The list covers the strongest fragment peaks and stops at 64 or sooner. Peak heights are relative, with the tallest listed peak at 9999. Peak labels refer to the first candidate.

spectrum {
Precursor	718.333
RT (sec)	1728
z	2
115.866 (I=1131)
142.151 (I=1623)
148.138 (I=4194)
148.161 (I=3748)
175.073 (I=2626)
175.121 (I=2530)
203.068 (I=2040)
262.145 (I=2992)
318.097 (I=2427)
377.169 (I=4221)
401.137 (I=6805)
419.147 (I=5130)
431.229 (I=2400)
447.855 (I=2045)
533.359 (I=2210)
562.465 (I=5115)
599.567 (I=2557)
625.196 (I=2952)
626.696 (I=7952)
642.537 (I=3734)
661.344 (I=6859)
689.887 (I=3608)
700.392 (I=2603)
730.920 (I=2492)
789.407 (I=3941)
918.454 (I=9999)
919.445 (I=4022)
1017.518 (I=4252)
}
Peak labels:
175.073: a(2)
203.068: b(2)
262.145: y(2)
318.097: b(3)
377.169: y(3)
401.137: b(4)-H2O
419.147: b(4)
789.407: y(7)
918.454: y(8)
1017.518: y(9)
Suggested sequence: DSDTVEAEIVDDK
Confidence: secure, 99%
PTMs: none; Calculated mass: 1434.6362 Da; Explained intensity: 42%; Bonds covered: 7 of 12; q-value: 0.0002; Precursor neutral mass: 1434.651 Da; Order not shown by the fragments: D1-S2, A7-V10, D12-K13

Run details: Peptides were generated by digestion with trypsin. Which instrument and fragmentation? Orbitrap Fusion and HCD.